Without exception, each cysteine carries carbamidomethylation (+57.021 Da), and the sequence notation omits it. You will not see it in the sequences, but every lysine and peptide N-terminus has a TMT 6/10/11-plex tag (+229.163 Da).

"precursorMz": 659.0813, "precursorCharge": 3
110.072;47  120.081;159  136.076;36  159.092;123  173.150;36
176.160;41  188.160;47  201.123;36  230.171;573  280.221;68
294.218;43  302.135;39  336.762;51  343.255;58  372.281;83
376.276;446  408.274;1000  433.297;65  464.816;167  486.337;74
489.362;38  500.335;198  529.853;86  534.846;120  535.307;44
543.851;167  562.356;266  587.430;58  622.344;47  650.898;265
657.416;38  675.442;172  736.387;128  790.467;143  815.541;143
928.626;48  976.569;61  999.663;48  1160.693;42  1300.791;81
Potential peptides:
1. KLDLASVDLWK (prob. 0.99)
Chemical formula: C84[13C]12H158N17[15N]3O23
Monoisotopic mass: 1974.2122 Da
Mass error: +5.0 ppm
Matched intensity: 78%
Bonds covered: 9 of 10
Protein's organism: Mus musculus
Observed mass: 1974.222 Da
Stretches of unproven order: L2-D3
Ions assigned: 408.274 b3^2, 230.171 intact tag, 376.276 y1, 562.356 y2, 650.898 b8^2, 500.335 b5^2, 675.442 y3, 464.816 b4^2, 543.851 b6^2, 790.467 y4, 815.541 b3, 159.092 imm W, 534.846 b6-18^2, 1300.791 b8, 976.569 y6, 587.430 b1, 928.626 b4, 999.663 b5, 294.218 b1^2, 1160.693 y8, 302.135 int(SVD)

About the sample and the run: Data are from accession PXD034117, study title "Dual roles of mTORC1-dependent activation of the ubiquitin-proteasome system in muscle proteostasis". Material from Mus musculus was analysed. Conditions of this sample: material: skeletal muscle. The digest was prepared with trypsin. Mass spectrometer used: Q Exactive HF.